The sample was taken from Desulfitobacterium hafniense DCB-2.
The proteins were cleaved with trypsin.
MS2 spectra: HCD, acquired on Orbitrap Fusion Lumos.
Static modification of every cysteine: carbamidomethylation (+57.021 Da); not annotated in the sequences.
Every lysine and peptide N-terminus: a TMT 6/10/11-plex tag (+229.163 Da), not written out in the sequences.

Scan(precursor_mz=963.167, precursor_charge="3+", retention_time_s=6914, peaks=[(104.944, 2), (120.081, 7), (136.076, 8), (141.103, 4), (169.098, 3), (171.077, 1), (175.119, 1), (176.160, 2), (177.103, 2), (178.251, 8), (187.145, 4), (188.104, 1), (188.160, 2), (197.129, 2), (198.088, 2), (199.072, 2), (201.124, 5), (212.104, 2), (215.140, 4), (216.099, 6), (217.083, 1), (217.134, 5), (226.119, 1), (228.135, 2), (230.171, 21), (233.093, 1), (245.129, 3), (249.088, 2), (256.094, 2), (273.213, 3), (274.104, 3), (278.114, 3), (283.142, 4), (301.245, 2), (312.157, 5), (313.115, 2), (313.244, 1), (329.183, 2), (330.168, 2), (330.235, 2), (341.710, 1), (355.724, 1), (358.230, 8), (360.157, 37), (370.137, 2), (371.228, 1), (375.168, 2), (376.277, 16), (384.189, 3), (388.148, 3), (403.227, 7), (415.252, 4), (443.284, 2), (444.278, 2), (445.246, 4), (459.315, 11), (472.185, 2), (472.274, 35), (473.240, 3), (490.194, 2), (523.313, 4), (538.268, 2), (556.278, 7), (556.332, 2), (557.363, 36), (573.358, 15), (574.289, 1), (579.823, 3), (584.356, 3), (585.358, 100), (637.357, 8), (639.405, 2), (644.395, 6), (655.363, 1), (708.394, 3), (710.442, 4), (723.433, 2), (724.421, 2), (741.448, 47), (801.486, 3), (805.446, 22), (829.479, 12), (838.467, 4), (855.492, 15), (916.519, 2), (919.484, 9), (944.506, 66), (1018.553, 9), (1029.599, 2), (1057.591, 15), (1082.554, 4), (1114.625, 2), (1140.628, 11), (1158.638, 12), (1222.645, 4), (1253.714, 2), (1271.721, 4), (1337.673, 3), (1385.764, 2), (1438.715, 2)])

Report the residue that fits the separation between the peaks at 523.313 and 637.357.
A residue mass of 114.043, that of asparagine (N), matches the observed gap of 114.044.

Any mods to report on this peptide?
Yes. Reportable: oxidation on M21.

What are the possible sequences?
QGGIPFDITLNTDGFYNPANM(+15.99)K
Match confidence: 0.99

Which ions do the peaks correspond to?
120.081  immonium F
136.076  immonium Y
141.103  int(PA-CO)
169.098  int(PA)
187.145  int(IT-CO)
188.104  int(NT-CO)
197.129  int(IT-H2O)
198.088  int(NT-H2O)
199.072  int(TD-H2O)
212.104  int(NP)
215.140  int(IT)
216.099  int(NT)
217.083  int(TD)
217.134  int(PF-CO)
228.135  int(LN)
230.171  intact tag
245.129  int(PF)
256.094  int(TDG-H2O)
274.104  int(TDG)
278.114  int(YN)
283.142  int(NPA)
312.157  int(DIT-H2O)
329.183  int(TLN)
330.168  int(DIT)
330.235  a1
358.230  b1
360.157  int(PFD)
371.228  y5-CH4SO++
375.168  int(YNP)
376.277  y1
388.148  int(NTDG)
403.227  y5++
415.252  b2
444.278  a3
459.315  y2-CH4SO
472.274  b3
473.240  int(IPFD)
523.313  y2
557.363  a4
573.358  y3-CH4SO
574.289  int(PFDIT)
585.358  b4
637.357  y3
644.395  y4-CH4SO
708.394  y4
741.448  y5-CH4SO
801.486  a6
805.446  y5
829.479  b6
855.492  y6-CH4SO
919.484  y6
944.506  b7
1018.553  y7-CH4SO
1029.599  a8
1057.591  b8
1082.554  y7
1140.628  b9-H2O
1158.638  b9
1222.645  y9-CH4SO
1253.714  b10-H2O
1271.721  b10
1337.673  y10-CH4SO
1385.764  b11
1438.715  y11-CH4SO

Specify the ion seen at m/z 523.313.
m/z 523.313 corresponds to y2, i.e. the last 2 residues (MK), charge 1+.

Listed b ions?
b1, b2, b3, b4, b6, b7, b8, b9, b10 and b11.

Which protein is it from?
Addiction module antitoxin, RelB/DinJ family (Dhaf_2025, B8FRE7), residues 44 to 65.